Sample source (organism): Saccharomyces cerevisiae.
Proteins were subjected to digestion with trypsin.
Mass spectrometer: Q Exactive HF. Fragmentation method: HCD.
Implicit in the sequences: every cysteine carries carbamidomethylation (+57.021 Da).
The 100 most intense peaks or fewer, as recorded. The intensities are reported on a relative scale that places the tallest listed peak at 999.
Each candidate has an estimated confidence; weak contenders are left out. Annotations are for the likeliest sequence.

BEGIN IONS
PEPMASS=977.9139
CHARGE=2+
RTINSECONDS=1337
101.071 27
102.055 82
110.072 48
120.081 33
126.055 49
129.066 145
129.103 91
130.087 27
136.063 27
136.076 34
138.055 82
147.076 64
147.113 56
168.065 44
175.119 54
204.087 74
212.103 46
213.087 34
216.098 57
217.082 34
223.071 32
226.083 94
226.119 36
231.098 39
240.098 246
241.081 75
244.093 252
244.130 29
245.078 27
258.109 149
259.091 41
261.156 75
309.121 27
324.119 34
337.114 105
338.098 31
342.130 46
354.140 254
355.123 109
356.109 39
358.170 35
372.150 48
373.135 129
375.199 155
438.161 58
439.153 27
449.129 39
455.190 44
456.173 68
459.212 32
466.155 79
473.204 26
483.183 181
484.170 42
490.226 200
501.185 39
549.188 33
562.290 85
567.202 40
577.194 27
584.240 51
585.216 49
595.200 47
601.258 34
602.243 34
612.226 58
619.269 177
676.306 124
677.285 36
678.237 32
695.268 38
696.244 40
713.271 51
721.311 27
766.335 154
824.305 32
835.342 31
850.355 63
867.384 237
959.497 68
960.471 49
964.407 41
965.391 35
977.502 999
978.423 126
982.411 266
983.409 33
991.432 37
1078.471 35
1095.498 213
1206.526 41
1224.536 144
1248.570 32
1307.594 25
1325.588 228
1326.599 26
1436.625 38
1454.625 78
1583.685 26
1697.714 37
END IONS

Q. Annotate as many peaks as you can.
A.
y1 +K 147.113
y2 +N 261.156
y3 +N 375.199
y4 +D 490.226
y5 +E 619.269
y6 +F 766.335
y7 +T 867.384
y8 +D 982.411
y9 +L 1095.498
y10 +E 1224.536
y11 +T 1325.588
y12 +E 1454.625
y14 +NE 1697.714
b2 +EQ 258.109
b3 +N 372.150
y1-H2O 129.103
y1-NH3 130.087
y2-NH3 244.130
y3-NH3 358.170
y5-H2O 601.258
y5-NH3 602.243
y7-NH3 850.355
y8-H2O 964.407
y8-NH3 965.391
y9-NH3 1078.471
y10-H2O 1206.526
y12-H2O 1436.625
b2-H2O 240.098
b2-NH3 241.081
b3-H2O 354.140
b3-NH3 355.123
b4-H2O 483.183
b4-NH3 484.170
b5-H2O 612.226
b6-H2O 713.271
a1 102.055
internal ET-H2O 213.087
internal NE-CO 216.098
internal DT 217.082
internal NE-H2O 226.083
internal ET 231.098
internal NE 244.093
internal ED 245.078
internal EE 259.091
internal NEE 373.135
internal TELD 459.212
immonium Q 101.071
immonium F 120.081
y8 isotope 983.409
y11 isotope 1326.599

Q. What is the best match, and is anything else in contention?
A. EQNEETELDTFEDNNK, 0.99

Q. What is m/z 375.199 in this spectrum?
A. The peak at m/z 375.199 comes from y3, that is, the last 3 residues (NNK), charge 1+.

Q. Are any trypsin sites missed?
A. None.

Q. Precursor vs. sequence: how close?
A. theoretical_mz=977.9111; error=+2.9 ppm.